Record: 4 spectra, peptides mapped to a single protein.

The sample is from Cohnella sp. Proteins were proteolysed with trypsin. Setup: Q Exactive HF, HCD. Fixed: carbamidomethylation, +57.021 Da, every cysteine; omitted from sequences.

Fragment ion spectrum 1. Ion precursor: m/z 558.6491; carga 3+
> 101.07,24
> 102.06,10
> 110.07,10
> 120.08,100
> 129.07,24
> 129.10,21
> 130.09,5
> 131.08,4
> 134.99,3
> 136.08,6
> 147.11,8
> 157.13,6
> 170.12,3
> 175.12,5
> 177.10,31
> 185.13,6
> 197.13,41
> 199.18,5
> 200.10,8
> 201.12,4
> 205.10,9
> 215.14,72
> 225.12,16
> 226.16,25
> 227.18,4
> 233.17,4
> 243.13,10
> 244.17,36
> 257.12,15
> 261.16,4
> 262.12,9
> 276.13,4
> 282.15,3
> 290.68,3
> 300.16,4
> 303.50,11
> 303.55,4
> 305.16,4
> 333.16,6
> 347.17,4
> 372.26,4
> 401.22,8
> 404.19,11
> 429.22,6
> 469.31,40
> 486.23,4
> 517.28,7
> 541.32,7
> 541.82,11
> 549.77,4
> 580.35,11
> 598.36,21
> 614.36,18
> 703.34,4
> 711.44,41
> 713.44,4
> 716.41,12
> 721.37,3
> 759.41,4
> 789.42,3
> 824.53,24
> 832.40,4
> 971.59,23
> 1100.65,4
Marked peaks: [(147.11, "y1 +K"), (244.17, "y2 +P"), (372.26, "y3 +K"), (469.31, "y4 +P"), (598.36, "y5 +E"), (711.44, "y6 +I"), (824.53, "y7 +L"), (971.59, "y8 +F"), (614.36, "y11(2+) +GAQ"), (716.41, "y13(2+) +GF"), (243.13, "b2 +EI"), (300.16, "b3 +G"), (703.34, "b7"), (129.10, "y1-H2O"), (130.09, "y1-NH3"), (226.16, "y2-H2O"), (580.35, "y5-H2O"), (290.68, "y5-H2O(2+)"), (541.32, "y9-H2O(2+)"), (541.82, "y9-NH3(2+)"), (225.12, "b2-H2O"), (282.15, "b3-H2O"), (429.22, "b4-H2O"), (486.23, "b5-H2O"), (832.40, "b8-H2O"), (102.06, "a1"), (215.14, "a2"), (129.07, "int GA"), (177.10, "int GF-CO"), (199.18, "int LI-CO"), (200.10, "int AQ"), (205.10, "int GF"), (227.18, "int LI"), (233.17, "int FL-CO"), (257.12, "int GAQ"), (261.16, "int FL"), (262.12, "int GFG"), (276.13, "int QF"), (333.16, "int GFGA"), (347.17, "int AQF"), (404.19, "int FGAQ"), (101.07, "Q immonium"), (120.08, "F immonium")]
What it could be:
1) EIGFGAQFLIEPKPK [very high, 99%]

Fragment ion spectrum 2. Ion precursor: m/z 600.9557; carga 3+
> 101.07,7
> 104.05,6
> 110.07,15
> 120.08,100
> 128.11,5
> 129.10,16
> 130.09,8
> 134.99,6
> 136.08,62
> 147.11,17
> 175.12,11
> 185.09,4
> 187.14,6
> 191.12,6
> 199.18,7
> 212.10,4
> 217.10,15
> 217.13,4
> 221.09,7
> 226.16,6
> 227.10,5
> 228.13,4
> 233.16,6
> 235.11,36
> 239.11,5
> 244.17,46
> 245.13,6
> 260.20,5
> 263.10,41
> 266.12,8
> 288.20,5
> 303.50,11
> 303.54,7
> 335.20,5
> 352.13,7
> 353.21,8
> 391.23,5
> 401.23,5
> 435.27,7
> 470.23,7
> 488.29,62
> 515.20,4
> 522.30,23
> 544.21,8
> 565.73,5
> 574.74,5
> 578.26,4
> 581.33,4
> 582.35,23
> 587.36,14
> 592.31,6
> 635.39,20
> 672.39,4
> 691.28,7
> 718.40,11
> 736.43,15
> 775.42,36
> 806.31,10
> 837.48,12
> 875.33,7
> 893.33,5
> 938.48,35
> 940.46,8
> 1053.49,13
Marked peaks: [(175.12, "y1 +R"), (288.20, "y2 +L"), (435.27, "y3 +F"), (522.30, "y4 +S"), (635.39, "y5 +L"), (736.43, "y6 +T"), (837.48, "y7 +T"), (266.12, "b2 +HQ"), (544.21, "b4 +YD"), (691.28, "b5 +F"), (806.31, "b6 +D"), (893.33, "b7 +S"), (875.33, "b7-H2O"), (574.74, "b10-H2O(2+)"), (101.07, "Q immonium"), (110.07, "H immonium"), (120.08, "F immonium"), (136.08, "Y immonium")]
What it could be:
1) HQYDFDSATTLSFLR [very high, 99%]

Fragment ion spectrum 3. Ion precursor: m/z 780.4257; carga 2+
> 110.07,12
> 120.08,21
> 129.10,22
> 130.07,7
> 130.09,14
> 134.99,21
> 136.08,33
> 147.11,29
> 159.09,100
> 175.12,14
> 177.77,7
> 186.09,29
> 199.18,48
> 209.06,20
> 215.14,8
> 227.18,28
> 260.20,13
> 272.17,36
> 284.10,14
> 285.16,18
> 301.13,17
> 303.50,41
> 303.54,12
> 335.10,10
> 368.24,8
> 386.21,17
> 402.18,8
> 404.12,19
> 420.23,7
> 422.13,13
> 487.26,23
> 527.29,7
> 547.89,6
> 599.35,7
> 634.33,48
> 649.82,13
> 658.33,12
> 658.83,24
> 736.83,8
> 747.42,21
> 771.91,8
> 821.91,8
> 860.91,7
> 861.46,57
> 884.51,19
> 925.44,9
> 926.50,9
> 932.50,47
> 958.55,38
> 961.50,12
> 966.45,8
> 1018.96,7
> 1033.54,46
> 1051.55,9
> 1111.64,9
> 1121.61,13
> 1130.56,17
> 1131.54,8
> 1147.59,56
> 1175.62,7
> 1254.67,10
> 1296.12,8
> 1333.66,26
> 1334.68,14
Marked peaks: [(175.12, "y1 +R"), (272.17, "y2 +P"), (386.21, "y3 +N"), (487.26, "y4 +T"), (634.33, "y5 +F"), (747.42, "y6 +L"), (861.46, "y7 +N"), (932.50, "y8 +A"), (1033.54, "y9 +T"), (1147.59, "y10 +N"), (1333.66, "y11 +W"), (227.18, "b2 +LL"), (527.29, "b4 +WN"), (926.50, "b8"), (1130.56, "y10-NH3"), (658.33, "y11-H2O(2+)"), (658.83, "y11-NH3(2+)"), (199.18, "a2"), (771.91, "precursor-NH3(2+)"), (186.09, "int AN"), (301.13, "int WN"), (402.18, "int WNT"), (120.08, "F immonium"), (159.09, "W immonium")]
What it could be:
1) LLWNTANLFTNPR [very high, 99%]

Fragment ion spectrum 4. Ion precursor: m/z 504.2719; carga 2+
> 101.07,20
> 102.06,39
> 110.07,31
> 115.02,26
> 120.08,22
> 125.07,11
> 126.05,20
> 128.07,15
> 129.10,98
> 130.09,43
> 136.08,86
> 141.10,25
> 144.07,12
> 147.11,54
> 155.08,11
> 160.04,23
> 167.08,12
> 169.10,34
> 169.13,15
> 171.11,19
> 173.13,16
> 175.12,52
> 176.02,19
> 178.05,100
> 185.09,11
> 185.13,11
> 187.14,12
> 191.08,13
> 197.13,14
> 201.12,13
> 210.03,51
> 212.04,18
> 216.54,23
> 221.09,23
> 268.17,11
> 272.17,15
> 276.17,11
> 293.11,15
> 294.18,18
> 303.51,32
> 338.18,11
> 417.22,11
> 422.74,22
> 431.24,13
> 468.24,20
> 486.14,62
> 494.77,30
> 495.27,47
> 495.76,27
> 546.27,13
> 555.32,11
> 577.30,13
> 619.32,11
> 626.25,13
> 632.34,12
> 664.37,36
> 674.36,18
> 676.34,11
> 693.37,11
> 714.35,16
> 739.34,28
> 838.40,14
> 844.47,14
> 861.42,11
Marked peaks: [(147.11, "y1 +K"), (294.18, "y2 +F"), (431.24, "y3 +H"), (546.27, "y4 +D"), (674.36, "y5 +K"), (844.47, "y7 +GL"), (422.74, "y7(2+)"), (221.09, "b2 +YG"), (577.30, "b5 +LKD"), (714.35, "b6 +H"), (861.42, "b7 +F"), (129.10, "y1-H2O"), (130.09, "y1-NH3"), (495.27, "precursor-H2O(2+)"), (495.76, "precursor-NH3(2+)"), (110.07, "H immonium"), (120.08, "F immonium"), (136.08, "Y immonium")]
What it could be:
1) YGLKDHFK [very high, 99%]

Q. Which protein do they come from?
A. Xylose isomerase (xylA, A0ABT6TN86, Cohnella hashimotonis).

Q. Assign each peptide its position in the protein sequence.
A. LLWNTANLFTNPR (135-147), EIGFGAQFLIEPKPK (220-234), HQYDFDSATTLSFLR (239-253), YGLKDHFK (255-262).

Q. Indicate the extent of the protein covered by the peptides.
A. 12% of the protein: 51 of 439 residues.